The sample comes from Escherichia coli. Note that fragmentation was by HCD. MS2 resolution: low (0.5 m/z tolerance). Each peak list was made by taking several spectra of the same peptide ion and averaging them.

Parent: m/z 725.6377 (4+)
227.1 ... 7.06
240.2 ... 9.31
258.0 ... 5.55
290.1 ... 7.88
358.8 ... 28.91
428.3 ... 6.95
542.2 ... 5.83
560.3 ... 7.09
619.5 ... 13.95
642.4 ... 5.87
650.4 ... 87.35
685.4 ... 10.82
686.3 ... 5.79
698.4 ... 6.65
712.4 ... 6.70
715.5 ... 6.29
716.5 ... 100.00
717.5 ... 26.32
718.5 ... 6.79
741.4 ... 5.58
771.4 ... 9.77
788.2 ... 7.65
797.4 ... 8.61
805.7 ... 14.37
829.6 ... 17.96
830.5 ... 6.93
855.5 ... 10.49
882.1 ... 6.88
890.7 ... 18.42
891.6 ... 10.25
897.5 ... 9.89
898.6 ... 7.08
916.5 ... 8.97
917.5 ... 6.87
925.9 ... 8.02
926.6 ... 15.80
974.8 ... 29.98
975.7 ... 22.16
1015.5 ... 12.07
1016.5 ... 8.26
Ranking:
#1 SMAAQAVEQVVEQGQSLSNILPPL[+6.0201]QQK | highly likely
Modified residues: a heavy SILAC label on L24
Matched intensity: 44%
Organism: Escherichia coli
Residues whose order the peaks leave open: S1-A3, A4-A6, V7-Q9, V11-I20, P23-K27
Labelled peaks: y6+ 716.5 | y6++ 358.8 | y6+ M+1 717.5 | y7+ 829.6 | y5+ 619.5 | b10+ 1015.5 | b8-NH3+ 771.4 | b9+ 916.5 | b10+ M+1 1016.5 | b3+ 290.1 | b6+ 560.3 | y7+ M+1 830.5 | y6-H2O+ 698.4 | b7-NH3+ 642.4 | b6-H2O+ 542.2